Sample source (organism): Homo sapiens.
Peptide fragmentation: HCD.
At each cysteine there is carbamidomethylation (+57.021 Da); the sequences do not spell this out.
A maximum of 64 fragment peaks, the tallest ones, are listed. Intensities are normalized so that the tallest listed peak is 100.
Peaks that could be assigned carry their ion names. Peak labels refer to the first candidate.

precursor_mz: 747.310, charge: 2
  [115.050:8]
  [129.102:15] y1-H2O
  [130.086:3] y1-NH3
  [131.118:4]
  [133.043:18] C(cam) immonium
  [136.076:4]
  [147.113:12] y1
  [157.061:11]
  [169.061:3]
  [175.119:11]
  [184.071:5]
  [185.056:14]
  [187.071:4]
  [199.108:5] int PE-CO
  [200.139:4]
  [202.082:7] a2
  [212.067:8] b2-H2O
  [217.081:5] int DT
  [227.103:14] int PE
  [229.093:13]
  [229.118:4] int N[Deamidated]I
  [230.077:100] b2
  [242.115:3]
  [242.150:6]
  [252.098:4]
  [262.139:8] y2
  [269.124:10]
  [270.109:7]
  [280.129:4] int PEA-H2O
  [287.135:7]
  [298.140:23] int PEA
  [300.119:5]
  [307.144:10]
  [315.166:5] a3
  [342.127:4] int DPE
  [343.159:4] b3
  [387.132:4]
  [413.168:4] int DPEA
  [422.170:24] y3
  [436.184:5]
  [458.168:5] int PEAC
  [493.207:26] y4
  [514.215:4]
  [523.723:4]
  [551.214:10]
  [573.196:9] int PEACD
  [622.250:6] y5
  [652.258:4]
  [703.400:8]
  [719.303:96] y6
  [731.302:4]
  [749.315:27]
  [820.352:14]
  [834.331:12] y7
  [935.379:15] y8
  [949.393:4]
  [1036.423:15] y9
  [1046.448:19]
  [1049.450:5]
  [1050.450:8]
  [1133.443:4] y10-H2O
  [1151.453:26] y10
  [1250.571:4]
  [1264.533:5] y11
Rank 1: NN[Deamidated]IDTTDPEACDK 65%; or N[Deamidated]NIDTTDPEACDK 35%
Positional isomers that this scan does not fully resolve.
Protein: Laminin subunit beta-1 (LAMB1, P07942)